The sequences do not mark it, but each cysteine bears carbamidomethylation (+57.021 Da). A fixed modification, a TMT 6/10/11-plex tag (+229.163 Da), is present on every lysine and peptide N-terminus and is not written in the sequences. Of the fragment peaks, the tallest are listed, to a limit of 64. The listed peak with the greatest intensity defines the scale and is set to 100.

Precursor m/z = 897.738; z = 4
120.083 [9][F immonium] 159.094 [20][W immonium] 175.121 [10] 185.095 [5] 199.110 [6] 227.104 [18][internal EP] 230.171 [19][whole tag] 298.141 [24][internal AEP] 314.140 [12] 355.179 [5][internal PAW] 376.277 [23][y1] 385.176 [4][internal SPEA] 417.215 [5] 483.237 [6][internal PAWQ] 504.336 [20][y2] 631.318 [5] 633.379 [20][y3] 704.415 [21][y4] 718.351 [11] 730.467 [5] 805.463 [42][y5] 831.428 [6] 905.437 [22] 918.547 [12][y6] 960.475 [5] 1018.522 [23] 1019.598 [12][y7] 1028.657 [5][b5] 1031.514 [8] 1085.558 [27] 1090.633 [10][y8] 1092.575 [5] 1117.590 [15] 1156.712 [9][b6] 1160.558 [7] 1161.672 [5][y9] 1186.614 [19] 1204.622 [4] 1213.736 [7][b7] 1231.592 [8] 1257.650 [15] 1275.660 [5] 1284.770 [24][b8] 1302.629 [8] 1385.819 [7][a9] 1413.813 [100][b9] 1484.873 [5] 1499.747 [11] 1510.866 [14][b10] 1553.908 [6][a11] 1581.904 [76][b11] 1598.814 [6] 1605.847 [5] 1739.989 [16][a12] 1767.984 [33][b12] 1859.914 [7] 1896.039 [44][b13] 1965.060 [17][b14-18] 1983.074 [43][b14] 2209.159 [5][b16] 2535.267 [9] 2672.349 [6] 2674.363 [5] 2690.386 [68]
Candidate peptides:
1. AKLEQQGAEPAWQSPEAFAATITAEQK: secure
Elemental formula: C152[13C]12H258N37[15N]3O49
Calculated monoisotopic mass: 3586.9240 Da
Matched intensity: 66%
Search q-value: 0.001
Species: Cupriavidus necator
Order not fixed by the main ion series: A1-Q5, P15-E16, A17-F18

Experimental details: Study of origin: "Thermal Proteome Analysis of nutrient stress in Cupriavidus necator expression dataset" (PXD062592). Organism: Cupriavidus necator H16. The sample: strain: H16; material: cells. Digestion: trypsin. The measurements were made on Q Exactive. Multiply charged fragments may be listed at their singly charged m/z, since the data were charge-deconvoluted.